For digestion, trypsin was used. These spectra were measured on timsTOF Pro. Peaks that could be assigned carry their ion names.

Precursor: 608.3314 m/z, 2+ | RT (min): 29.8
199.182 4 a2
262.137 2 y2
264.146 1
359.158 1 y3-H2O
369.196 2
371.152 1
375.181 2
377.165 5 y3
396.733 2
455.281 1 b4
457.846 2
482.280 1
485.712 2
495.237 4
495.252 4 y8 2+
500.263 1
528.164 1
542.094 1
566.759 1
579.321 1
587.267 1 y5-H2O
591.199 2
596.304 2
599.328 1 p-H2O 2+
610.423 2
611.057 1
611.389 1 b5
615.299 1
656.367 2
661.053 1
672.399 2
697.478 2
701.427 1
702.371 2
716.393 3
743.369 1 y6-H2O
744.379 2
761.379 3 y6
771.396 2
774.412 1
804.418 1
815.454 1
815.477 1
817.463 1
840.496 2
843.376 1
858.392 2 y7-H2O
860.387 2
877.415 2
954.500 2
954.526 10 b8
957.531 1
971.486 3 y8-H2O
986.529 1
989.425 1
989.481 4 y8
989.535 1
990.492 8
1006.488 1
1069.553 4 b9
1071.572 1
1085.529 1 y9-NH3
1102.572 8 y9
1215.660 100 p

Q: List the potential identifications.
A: LILDRLDDDK, very high, 99%

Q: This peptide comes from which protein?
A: Ribosomal silencing factor RsfS (rsfS, A0A0H3CCI2), residues 37 to 46.

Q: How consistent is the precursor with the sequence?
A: Calculated m/z: 608.3326; error: -2.0 ppm.